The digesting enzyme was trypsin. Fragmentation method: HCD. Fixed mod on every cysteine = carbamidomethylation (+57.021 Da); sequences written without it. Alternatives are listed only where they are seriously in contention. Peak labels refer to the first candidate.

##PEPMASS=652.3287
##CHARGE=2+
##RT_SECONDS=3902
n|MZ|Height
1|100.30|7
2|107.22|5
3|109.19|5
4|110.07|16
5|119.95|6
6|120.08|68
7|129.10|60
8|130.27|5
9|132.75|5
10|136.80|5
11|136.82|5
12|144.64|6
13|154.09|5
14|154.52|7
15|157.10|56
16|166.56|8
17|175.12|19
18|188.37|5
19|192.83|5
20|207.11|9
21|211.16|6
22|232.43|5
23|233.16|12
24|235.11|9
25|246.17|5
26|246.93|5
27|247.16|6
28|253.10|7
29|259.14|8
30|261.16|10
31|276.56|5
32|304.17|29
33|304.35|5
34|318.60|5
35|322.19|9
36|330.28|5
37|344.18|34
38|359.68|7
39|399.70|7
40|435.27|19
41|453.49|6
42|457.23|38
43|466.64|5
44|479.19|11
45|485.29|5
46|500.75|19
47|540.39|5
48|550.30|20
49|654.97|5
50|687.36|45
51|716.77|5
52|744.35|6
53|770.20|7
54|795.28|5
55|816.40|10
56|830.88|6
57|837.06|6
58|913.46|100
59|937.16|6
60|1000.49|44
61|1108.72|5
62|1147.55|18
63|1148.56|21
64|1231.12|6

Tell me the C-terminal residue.
R = arginine.

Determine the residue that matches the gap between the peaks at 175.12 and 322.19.
The peaks are 147.07 apart, matching phenylalanine (F) with residue mass 147.07.

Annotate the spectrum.
175.12 [y1 +R] | 322.19 [y2 +F] | 435.27 [y3 +I] | 550.30 [y4 +D] | 687.36 [y5 +H] | 344.18 [y5 2+] | 816.40 [y6 +E] | 913.46 [y7 +P] | 457.23 [y7 2+] | 1000.49 [y8 +S] | 500.75 [y8 2+] | 1147.55 [y9 +F] | 157.10 [b1 +[Carbamyl]-I] | 304.17 [b2 +F] | 399.70 [y6-H2O 2+] | 129.10 [a1] | 207.11 [internal FS-CO] | 233.16 [internal IF-CO] | 235.11 [internal FS] | 253.10 [internal HD] | 261.16 [internal IF] | 479.19 [internal PEHD] | 110.07 [Imm-H] | 120.08 [Imm-F] | 1148.56 [y9 isotope]

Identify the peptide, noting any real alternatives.
[Carbamyl]-IFSPEHDIFR
Certainty: firm

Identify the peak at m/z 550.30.
The ion observed at m/z 550.30 is y4. It represents the last 4 residues (DIFR), charge 1+.

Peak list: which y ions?
y1, y2, y3, y4, y5, y6, y7, y8 and y9.

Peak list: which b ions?
b1 and b2.

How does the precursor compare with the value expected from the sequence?
Calculated m/z: 652.3251; error: +5.5 ppm.